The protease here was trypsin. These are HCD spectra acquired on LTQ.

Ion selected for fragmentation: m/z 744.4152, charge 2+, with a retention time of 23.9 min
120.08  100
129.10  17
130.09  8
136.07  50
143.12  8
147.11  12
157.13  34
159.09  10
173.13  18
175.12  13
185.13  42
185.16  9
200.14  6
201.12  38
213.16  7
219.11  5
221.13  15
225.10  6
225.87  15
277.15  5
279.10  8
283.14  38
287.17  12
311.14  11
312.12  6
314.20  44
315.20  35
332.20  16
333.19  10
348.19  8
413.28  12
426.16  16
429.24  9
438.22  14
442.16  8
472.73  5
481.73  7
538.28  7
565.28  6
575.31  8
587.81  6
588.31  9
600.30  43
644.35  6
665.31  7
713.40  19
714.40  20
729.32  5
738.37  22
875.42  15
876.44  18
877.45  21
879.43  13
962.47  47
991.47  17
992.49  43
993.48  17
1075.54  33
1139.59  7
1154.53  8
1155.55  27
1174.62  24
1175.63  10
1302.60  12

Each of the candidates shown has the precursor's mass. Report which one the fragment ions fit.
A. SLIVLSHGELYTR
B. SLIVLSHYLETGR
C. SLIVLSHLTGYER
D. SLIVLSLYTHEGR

Answer: B

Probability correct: 0.99
Matched peaks:
Y immonium	136.07
a(2)	173.13
y(1)	175.12
b(2)	201.12
b(3)	314.20
y(3)	333.19
b(4)	413.28
y(7)++	438.22
y(8)-H2O++	472.73
y(8)++	481.73
y(9)++	538.28
y(5)	575.31
y(10)++	587.81
y(10)++ isotope	588.31
y(11)++	644.35
y(6)	738.37
y(7)	875.42
y(8)	962.47
y(9)	1075.54
y(10)	1174.62